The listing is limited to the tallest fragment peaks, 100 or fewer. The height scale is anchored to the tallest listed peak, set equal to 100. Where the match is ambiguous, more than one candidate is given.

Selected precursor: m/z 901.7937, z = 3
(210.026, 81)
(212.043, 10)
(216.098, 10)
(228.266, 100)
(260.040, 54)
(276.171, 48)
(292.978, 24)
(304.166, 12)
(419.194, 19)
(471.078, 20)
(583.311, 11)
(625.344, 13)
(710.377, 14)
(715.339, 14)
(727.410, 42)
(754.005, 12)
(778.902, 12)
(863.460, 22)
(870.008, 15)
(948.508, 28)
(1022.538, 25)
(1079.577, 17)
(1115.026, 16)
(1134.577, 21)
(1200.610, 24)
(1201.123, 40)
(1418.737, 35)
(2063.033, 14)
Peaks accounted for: y6 727.410 | y12 1418.737 | y15^2+ 863.460 | y17^2+ 948.508 | b2 304.166 | b3 419.194 | b21^2+ 1200.610 | y6-NH3 710.377 | y20-NH3^2+ 1134.577 | a2 276.171
Peptide candidates:
* [Carbamyl]-LFDQNFGLGIHPDQLTHPNIVER | speculative
Observed mass: 2702.359 Da

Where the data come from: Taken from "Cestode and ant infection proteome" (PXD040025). The sample is from Temnothorax nylanderi. Proteolytic enzyme: trypsin. Fragmentation was carried out by HCD, with Q Exactive HF as the instrument.